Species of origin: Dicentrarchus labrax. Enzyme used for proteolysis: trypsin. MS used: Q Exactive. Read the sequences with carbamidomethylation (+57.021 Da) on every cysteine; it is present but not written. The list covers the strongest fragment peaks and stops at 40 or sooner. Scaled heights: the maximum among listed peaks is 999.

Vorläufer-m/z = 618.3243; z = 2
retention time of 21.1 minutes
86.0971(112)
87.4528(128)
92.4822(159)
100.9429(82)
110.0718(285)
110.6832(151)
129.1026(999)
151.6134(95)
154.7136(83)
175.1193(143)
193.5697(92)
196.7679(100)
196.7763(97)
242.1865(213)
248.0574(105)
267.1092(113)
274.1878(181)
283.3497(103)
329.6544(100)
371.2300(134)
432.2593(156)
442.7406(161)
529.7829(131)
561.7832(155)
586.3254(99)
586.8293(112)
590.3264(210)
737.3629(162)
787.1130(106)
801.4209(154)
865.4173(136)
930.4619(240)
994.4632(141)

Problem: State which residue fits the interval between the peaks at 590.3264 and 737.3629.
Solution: Gap of 147.0365 observed, consistent with residue mass 147.0354 for methionine (M) with oxidation.

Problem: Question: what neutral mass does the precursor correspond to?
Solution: It comes to 1234.634 Da, via (m/z − 1.00728) × 2.

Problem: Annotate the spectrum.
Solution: y1 175.12 | y4 432.26 | y6 590.33 | y7 737.36 | y8 865.42 | y9 994.46 | y10 2+ 561.78 | b2 242.19 | b3 371.23 | y8-CH4SO 801.42 | y9-CH4SO 930.46 | y10-CH4SO 2+ 529.78 | p-CH4SO 2+ 586.33 | immonium L/I 86.10 | p-CH4SO 2+ M+1 586.83

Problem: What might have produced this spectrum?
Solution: LKEQM[Oxidation]SAGSLR
Match confidence: almost certain

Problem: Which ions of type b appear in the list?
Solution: b2 and b3.

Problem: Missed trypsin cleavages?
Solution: Missed cleavages: 1; C-terminal to K2.

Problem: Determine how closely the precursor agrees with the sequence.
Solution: Since the calculated m/z is 618.3243, the error works out to +0.1 ppm.